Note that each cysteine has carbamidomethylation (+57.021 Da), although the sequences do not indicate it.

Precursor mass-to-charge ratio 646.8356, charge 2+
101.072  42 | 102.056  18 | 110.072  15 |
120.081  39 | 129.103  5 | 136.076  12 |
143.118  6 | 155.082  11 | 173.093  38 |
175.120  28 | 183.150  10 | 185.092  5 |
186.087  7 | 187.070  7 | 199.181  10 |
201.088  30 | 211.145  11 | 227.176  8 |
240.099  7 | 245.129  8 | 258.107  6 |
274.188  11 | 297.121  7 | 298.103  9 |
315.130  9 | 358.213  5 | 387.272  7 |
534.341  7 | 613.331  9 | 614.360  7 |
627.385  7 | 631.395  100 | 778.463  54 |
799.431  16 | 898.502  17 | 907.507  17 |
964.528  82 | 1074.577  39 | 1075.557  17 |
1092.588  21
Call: AEQGEFPFIVR - secure, 99%
Mods: none
Molecular formula: C60H89N15O17
Calculated mass: 1291.6561 Da
Error: +0.4 ppm
Cleavages seen: 9 of 10
Species: Streptomyces rimosus
Observed mass: 1291.657 Da
Order taken from the database: A1-E2
Annotation:
mz,ion
175.120,y1+
274.188,y2+
387.272,y3+
534.341,y4+
631.395,y5+
778.463,y6+
907.507,y7+
964.528,y8+
1092.588,y9+
201.088,b2+
1074.577,y9-H2O+
1075.557,y9-NH3+
173.093,a2+
186.087,internal QG
187.070,internal GE
240.099,internal EQ-H2O
245.129,internal FP
258.107,internal EQ
297.121,internal EQG-H2O
315.130,internal EQG
358.213,internal PFI
101.072,Q immonium
102.056,E immonium
120.081,F immonium

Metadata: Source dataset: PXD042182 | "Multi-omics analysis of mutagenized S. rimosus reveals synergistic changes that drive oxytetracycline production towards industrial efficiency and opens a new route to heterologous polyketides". The sample material stems from Streptomyces rimosus subsp. rimosus. enzyme=trypsin. Spectra from Q Exactive HF. The peak lists were processed by MaxQuant, which moves fragments of known charge to their 1+ m/z.